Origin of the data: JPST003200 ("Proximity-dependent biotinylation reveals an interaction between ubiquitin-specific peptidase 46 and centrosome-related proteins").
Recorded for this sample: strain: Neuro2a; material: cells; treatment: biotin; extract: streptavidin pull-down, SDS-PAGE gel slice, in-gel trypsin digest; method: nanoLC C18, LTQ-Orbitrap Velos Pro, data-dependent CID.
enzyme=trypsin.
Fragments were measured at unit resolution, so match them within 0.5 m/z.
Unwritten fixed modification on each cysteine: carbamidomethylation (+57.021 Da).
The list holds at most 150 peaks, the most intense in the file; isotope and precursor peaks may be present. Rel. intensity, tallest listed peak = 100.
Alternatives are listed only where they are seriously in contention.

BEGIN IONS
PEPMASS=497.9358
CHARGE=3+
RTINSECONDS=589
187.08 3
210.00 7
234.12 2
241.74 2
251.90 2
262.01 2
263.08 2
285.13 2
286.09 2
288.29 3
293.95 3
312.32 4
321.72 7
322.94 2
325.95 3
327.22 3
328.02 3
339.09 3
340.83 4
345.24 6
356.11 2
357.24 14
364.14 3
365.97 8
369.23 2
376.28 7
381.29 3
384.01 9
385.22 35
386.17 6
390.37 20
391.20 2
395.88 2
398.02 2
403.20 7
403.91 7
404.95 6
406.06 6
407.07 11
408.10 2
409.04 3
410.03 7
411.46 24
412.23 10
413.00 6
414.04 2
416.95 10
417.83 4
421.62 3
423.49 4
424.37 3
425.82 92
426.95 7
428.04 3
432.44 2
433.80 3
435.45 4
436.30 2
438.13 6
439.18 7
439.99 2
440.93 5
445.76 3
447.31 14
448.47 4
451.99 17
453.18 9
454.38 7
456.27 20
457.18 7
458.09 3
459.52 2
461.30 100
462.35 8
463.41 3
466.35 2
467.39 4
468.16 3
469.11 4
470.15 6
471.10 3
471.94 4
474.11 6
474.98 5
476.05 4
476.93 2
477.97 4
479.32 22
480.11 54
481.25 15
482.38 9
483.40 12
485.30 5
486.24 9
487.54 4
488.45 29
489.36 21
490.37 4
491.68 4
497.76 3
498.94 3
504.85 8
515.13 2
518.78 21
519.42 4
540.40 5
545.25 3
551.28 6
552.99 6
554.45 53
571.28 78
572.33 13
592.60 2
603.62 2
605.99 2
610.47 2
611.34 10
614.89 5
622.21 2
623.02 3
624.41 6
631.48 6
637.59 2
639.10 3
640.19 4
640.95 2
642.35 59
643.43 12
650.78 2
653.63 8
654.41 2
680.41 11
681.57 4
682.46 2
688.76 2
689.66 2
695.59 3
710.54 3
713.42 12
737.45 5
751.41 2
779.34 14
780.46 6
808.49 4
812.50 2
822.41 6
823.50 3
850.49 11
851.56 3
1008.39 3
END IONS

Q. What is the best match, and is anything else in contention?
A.
1. SHNVIEVAADAPLR: 0.99

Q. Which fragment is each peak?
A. 385.22 = y3+ +PLR, 456.27 = y4+ +A, 571.28 = y5+ +D, 642.35 = y6+ +A, 713.42 = y7+ +A, 357.24 = y7++, 812.50 = y8+ +V, 407.07 = y8++, 339.09 = b3+ +SHN, 551.28 = b5+ +VI, 680.41 = b6+ +E, 779.34 = b7+ +V, 390.37 = b7++, 850.49 = b8+ +A, 425.82 = b8++, 461.30 = b9++ +A, 554.45 = b11++ +DA, 416.95 = b8-H2O++, 518.78 = b10++ or y10-H2O++, 386.17 = y3+ isotope, 457.18 = y4+ isotope, 572.33 = y5+ isotope, 643.43 = y6+ isotope, 681.57 = b6+ isotope, 780.46 = b7+ isotope, 851.56 = b8+ isotope

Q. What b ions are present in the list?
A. b3, b5, b6, b7, b8, b9 and b11.

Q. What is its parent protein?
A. PH domain leucine-rich repeat-containing protein phosphatase 1 (Phlpp1, Q8CHE4), residues 1589 to 1602.